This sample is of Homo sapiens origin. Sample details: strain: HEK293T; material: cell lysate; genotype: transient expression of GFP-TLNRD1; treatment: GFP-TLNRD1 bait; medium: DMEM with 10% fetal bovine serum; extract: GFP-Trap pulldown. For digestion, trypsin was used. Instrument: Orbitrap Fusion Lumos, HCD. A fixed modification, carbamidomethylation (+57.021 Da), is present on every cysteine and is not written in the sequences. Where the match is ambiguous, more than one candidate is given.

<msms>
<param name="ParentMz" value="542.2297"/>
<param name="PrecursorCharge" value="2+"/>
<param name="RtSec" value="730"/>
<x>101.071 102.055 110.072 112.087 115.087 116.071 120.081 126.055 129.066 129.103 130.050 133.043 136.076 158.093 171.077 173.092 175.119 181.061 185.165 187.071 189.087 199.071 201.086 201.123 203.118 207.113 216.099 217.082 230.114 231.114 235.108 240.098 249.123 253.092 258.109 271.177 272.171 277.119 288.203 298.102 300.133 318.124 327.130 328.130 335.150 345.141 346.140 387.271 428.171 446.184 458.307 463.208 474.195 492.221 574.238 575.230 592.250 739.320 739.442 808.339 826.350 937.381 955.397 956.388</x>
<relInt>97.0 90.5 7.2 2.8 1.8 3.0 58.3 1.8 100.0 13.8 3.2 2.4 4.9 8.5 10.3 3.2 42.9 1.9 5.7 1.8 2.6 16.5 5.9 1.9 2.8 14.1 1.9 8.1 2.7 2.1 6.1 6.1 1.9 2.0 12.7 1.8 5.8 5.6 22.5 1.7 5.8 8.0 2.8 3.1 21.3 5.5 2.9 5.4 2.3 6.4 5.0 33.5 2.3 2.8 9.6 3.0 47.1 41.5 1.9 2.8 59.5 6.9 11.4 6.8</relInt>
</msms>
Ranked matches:
1. GAESFEQCR 99%
Mods: only the fixed ones
Elemental formula: C43H66N14O17S
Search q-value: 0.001
Neutral mass: 1082.445 Da
Cleavage: one end was not made by the enzyme
Annotation:
y1	175.12
y2	335.15
y3	463.21
y4	592.25
y5	739.32
y6	826.35
y7	955.40
b2	129.07
b3	258.11
b4	345.14
y1-NH3	158.09
y2-NH3	318.12
y3-NH3	446.18
y4-H2O	574.24
y4-NH3	575.23
y6-H2O	808.34
y7-H2O	937.38
b3-H2O	240.10
b4-H2O	327.13
b5-H2O	474.20
a2	101.07
a3	230.11
int. AE-CO	173.09
int. ES-CO	189.09
int. ES-H2O	199.07
int. AE	201.09
int. SF-CO	207.11
int. ES	217.08
int. SF	235.11
int. FE-CO	249.12
int. FE	277.12
immonium E	102.06
immonium R-NH3	112.09
immonium F	120.08
immonium C(cam)	133.04